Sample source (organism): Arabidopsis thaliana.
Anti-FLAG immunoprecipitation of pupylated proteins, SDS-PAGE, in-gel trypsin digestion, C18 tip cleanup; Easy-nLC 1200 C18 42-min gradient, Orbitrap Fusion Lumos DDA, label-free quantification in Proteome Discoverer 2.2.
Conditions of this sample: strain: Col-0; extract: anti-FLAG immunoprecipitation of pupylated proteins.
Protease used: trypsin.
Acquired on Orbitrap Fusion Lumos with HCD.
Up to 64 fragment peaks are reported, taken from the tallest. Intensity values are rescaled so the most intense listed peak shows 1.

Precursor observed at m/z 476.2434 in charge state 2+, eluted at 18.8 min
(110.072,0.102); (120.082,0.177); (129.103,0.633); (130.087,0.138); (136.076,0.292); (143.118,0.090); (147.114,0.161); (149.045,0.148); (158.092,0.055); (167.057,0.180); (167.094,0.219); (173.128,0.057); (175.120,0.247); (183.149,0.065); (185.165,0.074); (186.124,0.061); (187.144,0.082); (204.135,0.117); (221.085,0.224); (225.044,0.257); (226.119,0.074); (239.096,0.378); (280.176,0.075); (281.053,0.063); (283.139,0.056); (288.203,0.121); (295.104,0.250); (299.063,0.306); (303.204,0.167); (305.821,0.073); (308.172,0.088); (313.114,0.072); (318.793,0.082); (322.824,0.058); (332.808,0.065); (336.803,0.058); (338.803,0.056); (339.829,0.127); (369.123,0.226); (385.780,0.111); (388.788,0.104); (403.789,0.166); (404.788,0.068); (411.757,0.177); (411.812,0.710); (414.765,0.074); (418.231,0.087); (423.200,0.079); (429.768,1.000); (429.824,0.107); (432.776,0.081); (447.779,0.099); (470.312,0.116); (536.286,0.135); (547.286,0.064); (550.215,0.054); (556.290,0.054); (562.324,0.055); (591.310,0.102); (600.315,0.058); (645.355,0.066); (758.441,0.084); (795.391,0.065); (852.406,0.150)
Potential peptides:
#1 VGDYVD[Carbamidomethyl]VK, very weak, 35%
Annotation: a(2) 129.103, y(1)-NH3 130.087, immonium Y 136.076, y(1) 147.114, y(3) 418.231, y(6) 795.391, y(7) 852.406